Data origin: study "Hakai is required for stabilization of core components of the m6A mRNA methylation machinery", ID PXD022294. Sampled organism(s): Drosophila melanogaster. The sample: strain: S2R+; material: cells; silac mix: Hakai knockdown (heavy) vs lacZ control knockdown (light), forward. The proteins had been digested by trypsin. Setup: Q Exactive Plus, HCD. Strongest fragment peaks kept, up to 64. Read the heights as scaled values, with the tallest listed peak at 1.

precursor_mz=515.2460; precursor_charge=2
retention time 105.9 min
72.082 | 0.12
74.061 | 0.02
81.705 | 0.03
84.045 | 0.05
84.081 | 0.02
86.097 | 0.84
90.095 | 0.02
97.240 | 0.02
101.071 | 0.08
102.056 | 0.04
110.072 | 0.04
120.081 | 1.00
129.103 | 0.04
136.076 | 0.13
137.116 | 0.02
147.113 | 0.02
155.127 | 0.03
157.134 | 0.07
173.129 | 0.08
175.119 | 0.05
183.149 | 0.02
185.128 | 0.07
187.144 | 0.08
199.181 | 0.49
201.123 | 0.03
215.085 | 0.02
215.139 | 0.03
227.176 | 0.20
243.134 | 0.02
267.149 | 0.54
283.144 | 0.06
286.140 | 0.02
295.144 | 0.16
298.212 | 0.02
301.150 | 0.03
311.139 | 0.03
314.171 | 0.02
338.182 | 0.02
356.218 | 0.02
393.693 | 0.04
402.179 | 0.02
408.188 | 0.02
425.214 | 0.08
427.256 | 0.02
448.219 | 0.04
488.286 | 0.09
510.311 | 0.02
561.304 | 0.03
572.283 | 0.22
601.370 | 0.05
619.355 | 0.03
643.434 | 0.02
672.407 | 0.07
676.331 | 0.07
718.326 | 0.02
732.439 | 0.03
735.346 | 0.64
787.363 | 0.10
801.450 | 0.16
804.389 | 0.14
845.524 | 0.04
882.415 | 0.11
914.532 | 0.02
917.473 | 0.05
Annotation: 175.119 = y1 | 338.182 = y2 | 425.214 = y3 | 572.283 = y4 | 735.346 = y5 | 882.415 = y6 | 295.144 = b2 | 408.188 = y3-NH3 | 718.326 = y5-NH3 | 267.149 = a2 | 283.144 = internal FY-CO | 311.139 = internal FY | 120.081 = immonium F | 136.076 = immonium Y
Putative peptide: FFYFSYR, probability 0.99
Modified residues: none
Molecular formula: C54H64N10O11
Explained intensity: 46%
Backbone bonds with an ion: 6 of 6
Source protein: Phosphatidylinositol-3-phosphatase SAC1 (Sac1, Q9W0I6)
Residues: 129-135